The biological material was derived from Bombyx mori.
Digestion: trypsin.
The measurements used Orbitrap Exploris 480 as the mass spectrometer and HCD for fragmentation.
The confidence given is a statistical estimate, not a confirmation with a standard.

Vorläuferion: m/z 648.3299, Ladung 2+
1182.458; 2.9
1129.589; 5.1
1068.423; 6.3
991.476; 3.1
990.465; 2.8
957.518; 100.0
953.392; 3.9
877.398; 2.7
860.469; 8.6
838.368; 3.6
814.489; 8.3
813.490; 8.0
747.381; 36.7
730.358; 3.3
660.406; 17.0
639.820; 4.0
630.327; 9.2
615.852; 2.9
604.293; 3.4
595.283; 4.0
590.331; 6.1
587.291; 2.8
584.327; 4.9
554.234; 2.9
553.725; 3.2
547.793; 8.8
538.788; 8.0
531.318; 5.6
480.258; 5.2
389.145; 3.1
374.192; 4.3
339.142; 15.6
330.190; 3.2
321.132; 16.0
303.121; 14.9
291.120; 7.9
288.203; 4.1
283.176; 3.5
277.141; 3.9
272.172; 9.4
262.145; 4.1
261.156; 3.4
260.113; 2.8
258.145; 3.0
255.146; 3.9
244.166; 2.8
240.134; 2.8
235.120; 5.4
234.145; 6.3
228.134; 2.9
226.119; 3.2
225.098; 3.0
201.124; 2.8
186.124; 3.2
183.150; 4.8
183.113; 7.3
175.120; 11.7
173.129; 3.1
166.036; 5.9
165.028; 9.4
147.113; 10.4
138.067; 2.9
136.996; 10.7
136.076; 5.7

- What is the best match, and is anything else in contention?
  NSHPLPGSYAPR, probability 99%

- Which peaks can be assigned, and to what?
  175.120 y1, 272.172 y2, 747.381 y7, 374.192 y7^2, 860.469 y8, 957.518 y9, 547.793 y10^2, 339.142 b3, 255.146 y2-NH3, 730.358 y7-NH3, 538.788 y10-H2O^2, 321.132 b3-H2O, 639.820 parent-NH3^2, 225.098 int. SH, 235.120 int. HP, 136.076 Imm-Y